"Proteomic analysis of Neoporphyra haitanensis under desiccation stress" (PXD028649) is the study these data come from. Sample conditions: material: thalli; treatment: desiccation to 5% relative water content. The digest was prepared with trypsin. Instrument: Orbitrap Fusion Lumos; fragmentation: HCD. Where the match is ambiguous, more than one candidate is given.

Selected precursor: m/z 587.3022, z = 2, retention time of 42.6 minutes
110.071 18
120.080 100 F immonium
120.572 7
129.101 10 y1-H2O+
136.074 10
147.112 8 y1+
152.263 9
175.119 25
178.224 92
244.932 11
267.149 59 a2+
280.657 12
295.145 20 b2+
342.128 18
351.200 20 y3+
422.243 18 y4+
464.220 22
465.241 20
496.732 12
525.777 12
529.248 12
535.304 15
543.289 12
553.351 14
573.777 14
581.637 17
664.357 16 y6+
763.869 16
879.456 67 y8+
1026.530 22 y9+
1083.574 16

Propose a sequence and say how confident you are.
FFSQELAFGK (confidence 99%)

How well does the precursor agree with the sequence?
+2.8 ppm, based on a calculated m/z of 587.3006.

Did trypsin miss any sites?
Count: 0.

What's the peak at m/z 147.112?
The ion observed at m/z 147.112 is y1+. It represents the last residue (K), charge 1+.